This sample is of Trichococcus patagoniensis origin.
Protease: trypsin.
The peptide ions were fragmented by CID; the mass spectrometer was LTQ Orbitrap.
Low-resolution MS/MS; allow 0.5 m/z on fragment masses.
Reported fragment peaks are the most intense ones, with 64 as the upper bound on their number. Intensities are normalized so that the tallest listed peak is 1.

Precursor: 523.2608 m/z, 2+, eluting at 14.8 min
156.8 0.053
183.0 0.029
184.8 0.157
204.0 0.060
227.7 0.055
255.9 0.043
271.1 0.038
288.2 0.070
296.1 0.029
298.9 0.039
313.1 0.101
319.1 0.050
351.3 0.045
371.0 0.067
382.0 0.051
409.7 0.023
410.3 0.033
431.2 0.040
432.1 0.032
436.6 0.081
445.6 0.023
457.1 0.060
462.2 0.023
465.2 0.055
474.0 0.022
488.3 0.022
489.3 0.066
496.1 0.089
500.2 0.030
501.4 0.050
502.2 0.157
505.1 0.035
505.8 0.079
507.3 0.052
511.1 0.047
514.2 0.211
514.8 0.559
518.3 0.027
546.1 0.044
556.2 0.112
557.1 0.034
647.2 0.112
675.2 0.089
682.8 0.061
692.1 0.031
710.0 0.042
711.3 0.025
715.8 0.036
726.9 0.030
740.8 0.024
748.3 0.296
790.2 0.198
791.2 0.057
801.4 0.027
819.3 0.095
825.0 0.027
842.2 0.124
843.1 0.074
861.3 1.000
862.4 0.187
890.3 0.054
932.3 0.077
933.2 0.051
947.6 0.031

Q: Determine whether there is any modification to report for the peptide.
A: Nope.

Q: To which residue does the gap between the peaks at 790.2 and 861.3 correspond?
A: For a gap of 71.1, the match is alanine (A), with residue mass 71.0.

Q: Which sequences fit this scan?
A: LAADENLDGK (almost certain)

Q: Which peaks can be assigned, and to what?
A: 204.0 y(2); 319.1 y(3); 432.1 y(4); 546.1 y(5); 675.2 y(6); 790.2 y(7); 861.3 y(8); 932.3 y(9); 184.8 b(2); 371.0 b(4); 500.2 b(5); 842.2 b(8); 514.2 p-H2O++; 791.2 y(7) 13C; 843.1 b(8) 13C; 862.4 y(8) 13C; 933.2 y(9) 13C